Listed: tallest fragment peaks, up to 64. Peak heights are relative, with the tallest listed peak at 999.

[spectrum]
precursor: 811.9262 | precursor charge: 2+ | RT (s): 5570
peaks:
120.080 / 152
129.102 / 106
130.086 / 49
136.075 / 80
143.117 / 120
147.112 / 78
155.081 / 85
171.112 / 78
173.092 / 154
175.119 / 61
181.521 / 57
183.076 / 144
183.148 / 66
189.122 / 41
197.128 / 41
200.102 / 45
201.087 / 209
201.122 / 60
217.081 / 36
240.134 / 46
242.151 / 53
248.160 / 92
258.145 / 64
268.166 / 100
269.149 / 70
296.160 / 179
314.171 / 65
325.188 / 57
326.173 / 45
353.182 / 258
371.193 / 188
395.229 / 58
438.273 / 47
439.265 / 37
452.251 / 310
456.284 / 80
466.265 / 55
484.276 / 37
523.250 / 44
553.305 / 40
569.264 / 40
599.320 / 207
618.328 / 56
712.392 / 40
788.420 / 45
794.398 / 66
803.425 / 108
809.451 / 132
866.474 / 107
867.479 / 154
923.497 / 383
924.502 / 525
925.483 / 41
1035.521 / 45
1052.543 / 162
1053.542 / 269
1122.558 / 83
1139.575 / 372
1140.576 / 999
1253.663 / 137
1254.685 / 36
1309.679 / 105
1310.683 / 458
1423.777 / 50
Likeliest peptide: Q[Deamidated]ALGLSEGGPLFGFTK
Confidence in the match: near certain
Modified residues: deamidation on Q1
Elemental formula: C75H115N17O23
Calculated mass: 1621.8352 Da
Precursor error: +1.6 ppm
Cleavages seen: 13 of 15
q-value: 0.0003
From protein: Photosystem II 22 kDa protein, chloroplastic (KIW84_052636, A0A0N7BU01)
Organism: Pisum sativum
Observed mass: 1621.838 Da
Residues the ladder does not order: Q1-A2, P10-L11
Fragment annotation:
147.11	y1
248.16	y2
395.23	y3
452.25	y4
599.32	y5
809.45	y7
866.47	y8
923.50	y9
1052.54	y10
1139.58	y11
1309.68	y13
201.09	b2
314.17	b3
371.19	b4
484.28	b5
129.10	y1-H2O
130.09	y1-NH3
1035.52	y10-NH3
1122.56	y11-NH3
183.08	b2-H2O
296.16	b3-H2O
353.18	b4-H2O
466.27	b5-H2O
553.31	b6-H2O
173.09	a2
456.28	a5
143.12	internal LG-CO
155.08	internal GP
171.11	internal LG
201.12	internal LS
217.08	internal SE
240.13	internal GLS-H2O
242.15	internal ALG
258.15	internal GLS
268.17	internal GPL
325.19	internal GGPL
120.08	immonium F

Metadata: Derived from Lathyrus oleraceus. Recorded for this sample: material: chloroplast membrane fraction; extract: sucrose gradient membrane fraction, in-gel tryptic digest. Digestion enzyme: trypsin. Recorded on Orbitrap Eclipse.